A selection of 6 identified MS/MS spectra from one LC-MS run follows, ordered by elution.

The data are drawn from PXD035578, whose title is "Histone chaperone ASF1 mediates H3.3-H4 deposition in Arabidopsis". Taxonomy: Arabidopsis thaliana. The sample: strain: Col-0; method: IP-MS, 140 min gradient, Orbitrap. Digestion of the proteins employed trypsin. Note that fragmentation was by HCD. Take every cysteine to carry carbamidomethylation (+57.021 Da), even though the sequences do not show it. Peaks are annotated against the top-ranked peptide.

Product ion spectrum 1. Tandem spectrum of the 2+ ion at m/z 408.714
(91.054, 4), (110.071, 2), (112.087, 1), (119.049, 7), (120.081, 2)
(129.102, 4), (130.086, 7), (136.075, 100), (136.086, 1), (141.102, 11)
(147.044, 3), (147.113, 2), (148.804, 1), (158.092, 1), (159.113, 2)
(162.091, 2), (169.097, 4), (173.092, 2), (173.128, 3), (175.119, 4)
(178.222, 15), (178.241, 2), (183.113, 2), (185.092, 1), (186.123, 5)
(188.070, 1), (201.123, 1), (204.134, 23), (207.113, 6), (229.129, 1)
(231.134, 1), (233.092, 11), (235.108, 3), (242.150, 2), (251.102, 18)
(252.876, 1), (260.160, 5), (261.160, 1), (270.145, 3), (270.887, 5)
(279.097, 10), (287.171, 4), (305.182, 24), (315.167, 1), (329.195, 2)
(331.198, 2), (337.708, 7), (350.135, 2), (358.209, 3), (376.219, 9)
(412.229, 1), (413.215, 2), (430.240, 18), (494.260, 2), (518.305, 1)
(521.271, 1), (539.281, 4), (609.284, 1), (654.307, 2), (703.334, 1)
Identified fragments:
175.119 y1
430.240 y4
703.334 y7
201.123 b2
158.092 y1-NH3
229.129 y2-NH3
412.229 y4-H2O
413.215 y4-NH3
207.113 y4-NH3++
183.113 b2-H2O
173.128 a2
112.087 imm. R-NH3
Ranked matches:
1) LSADPSAR - 90%
Modified residues: none; Calculated mass: 815.4137 Da; Share of listed intensity explained: 11%; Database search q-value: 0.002; Neutral mass: 815.413 Da

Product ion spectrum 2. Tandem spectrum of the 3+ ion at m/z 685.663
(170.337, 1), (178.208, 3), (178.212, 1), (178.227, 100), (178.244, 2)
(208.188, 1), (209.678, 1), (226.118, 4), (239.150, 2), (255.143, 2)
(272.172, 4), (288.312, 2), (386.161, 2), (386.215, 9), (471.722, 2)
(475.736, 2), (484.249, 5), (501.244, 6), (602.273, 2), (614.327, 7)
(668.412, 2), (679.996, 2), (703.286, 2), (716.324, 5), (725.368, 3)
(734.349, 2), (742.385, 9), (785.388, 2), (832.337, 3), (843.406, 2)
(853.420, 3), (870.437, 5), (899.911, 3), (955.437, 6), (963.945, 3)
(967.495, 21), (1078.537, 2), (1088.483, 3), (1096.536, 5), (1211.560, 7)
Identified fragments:
272.172 y2
386.215 y3
501.244 y4
614.327 y5
742.385 y6
870.437 y7
967.495 y8
484.249 y8++
1096.536 y9
1211.560 y10
734.349 y13++
899.911 y16++
963.945 y17++
716.324 b7
1088.483 b10
255.143 y2-NH3
725.368 y6-NH3
853.420 y7-NH3
475.736 y8-NH3++
1078.537 y9-H2O
955.437 y17-NH3++
239.150 b2-H2O
679.996 precursor-NH3+++
226.118 PQ internal
Ranked matches:
1) KQDDTGAKDEPQQLDNPR - 99%
Modified residues: none; Calculated mass: 2053.9665 Da; Share of listed intensity explained: 48%; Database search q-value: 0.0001; Neutral mass: 2053.967 Da

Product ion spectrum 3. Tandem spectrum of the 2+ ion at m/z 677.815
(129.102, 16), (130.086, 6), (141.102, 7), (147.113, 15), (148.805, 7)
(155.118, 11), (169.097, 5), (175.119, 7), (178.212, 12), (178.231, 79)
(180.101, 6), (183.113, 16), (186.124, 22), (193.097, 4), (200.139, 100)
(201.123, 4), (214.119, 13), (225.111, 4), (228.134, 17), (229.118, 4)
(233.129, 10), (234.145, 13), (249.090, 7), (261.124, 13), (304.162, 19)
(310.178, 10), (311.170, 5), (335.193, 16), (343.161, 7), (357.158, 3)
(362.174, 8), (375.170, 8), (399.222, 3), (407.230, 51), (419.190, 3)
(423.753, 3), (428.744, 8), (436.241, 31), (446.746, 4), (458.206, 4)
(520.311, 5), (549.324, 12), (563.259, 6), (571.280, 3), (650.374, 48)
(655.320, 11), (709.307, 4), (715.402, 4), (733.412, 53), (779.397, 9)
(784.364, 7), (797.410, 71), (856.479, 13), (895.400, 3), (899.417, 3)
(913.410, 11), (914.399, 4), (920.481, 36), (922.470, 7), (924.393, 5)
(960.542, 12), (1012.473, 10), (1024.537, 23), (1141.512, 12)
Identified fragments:
175.119 y1
304.162 y2
419.190 y3
655.320 y5
784.364 y6
913.410 y7
1012.473 y8
1141.512 y9
214.119 b2
343.161 b3
571.280 b5
895.400 y7-H2O
186.124 a2
Ranked matches:
1) NVEVEEHVDER - 90%
Modified residues: none; Calculated mass: 1353.6161 Da; Share of listed intensity explained: 14%; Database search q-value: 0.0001; Neutral mass: 1353.615 Da

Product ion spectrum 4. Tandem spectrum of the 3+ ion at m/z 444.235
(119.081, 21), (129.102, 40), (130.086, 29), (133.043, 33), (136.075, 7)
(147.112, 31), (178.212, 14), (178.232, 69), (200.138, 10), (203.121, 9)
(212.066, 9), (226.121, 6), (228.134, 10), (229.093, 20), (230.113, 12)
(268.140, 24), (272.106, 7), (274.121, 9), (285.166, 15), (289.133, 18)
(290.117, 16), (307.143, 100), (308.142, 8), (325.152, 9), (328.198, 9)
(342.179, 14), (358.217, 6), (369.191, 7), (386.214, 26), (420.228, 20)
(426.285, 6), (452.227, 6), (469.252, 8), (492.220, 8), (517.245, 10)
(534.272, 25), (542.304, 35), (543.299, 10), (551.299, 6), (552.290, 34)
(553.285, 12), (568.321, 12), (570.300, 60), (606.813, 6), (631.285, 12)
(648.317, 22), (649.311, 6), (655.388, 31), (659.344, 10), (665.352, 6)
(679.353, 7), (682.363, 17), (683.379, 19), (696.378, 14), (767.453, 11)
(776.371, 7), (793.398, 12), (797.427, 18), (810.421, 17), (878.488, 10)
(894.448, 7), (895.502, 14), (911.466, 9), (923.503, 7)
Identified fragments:
147.112 y1
307.143 y2
420.228 y3
534.272 y4
648.317 y5
551.299 y9++
230.113 b2
386.214 b3
570.300 b5
683.379 b6
797.427 b7
911.466 b8
129.102 y1-H2O
130.086 y1-NH3
289.133 y2-H2O
290.117 y2-NH3
517.245 y4-NH3
631.285 y5-NH3
606.813 y10-NH3++
369.191 b3-NH3
552.290 b5-H2O
894.448 b8-NH3
358.217 a3
542.304 a5
655.388 a6
200.138 LN-CO internal
228.134 LN internal
229.093 NN internal
274.121 LC internal
285.166 QR internal
342.179 LNN internal
469.252 QRPS internal
133.043 imm. C(cam)
Ranked matches:
1) TQRPSLNNLCK - 99%
Modified residues: only the fixed ones; Calculated mass: 1329.6823 Da; Share of listed intensity explained: 65%; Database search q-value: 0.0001; Neutral mass: 1329.683 Da

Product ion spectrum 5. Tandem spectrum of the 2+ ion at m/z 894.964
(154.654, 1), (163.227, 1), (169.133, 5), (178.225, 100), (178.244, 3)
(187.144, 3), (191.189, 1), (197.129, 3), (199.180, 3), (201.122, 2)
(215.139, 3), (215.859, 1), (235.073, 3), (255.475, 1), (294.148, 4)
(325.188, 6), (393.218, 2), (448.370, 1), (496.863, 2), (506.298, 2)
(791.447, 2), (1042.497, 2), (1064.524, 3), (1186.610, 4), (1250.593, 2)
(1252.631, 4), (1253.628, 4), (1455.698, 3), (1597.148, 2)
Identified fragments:
294.148 y2
393.218 y3
506.298 y4
1064.524 y9
1250.593 y10
215.139 b2
1186.610 y10-CH4SO
197.129 b2-H2O
187.144 a2
Ranked matches:
1) TLPVQWENSDILVM(ox)K - 90%
Modified residues: oxidation on M14; Calculated mass: 1787.9128 Da; Share of listed intensity explained: 15%; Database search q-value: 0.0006; Neutral mass: 1787.913 Da

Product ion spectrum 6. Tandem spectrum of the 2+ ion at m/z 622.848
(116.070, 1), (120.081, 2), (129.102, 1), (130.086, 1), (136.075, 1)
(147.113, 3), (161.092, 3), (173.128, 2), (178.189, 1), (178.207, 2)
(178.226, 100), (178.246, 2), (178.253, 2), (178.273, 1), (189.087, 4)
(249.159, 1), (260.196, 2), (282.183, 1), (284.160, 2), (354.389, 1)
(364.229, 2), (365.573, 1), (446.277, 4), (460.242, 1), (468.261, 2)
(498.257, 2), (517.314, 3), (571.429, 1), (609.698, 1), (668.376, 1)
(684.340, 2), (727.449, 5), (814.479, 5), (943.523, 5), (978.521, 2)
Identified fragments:
147.113 y1
260.196 y2
446.277 y3
517.314 y4
727.449 y6
364.229 y6++
814.479 y7
943.523 y8
189.087 b2
129.102 y1-H2O
130.086 y1-NH3
284.160 b3-H2O
161.092 a2
282.183 PLA internal
468.261 PLAW internal
Ranked matches:
1) TSIESPLAWIK - 99%
Modified residues: none; Calculated mass: 1243.6812 Da; Share of listed intensity explained: 25%; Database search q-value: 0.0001; Neutral mass: 1243.681 Da